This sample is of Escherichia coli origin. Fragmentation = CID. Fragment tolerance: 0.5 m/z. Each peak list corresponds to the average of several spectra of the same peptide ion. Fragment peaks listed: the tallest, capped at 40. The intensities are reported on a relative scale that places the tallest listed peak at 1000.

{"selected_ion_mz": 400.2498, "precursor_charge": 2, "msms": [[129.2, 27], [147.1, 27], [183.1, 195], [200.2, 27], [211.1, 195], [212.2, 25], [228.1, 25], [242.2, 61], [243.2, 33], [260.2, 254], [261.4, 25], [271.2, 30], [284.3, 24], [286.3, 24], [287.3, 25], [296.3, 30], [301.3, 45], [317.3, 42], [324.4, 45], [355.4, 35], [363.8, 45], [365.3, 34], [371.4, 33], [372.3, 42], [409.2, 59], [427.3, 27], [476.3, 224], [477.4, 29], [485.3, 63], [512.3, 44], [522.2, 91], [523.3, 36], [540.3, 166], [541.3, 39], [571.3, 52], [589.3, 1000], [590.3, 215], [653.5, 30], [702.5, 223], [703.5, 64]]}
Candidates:
#1 PLISELK 99%
Formula: C37H66N8O11; Share of listed intensity explained: 82%; From protein: Bifunctional aldehyde-alcohol dehydrogenase AdhE (adhE, P0A9Q7); Species: Escherichia coli; Residues the ladder does not order: S4-E5
Peak annotations: 147.1 y1, 260.2 y2, 476.3 y4, 589.3 y5, 702.5 y6, 211.1 b2, 540.3 b5, 653.5 b6, 129.2 y1-H2O, 242.2 y2-H2O, 372.3 y3-NH3, 571.3 y5-H2O, 522.2 b5-H2O, 183.1 a2, 296.3 a3, 512.3 a5, 477.4 y4 13C, 523.3 b5-H2O 13C, 541.3 b5 13C, 590.3 y5 13C, 703.5 y6 13C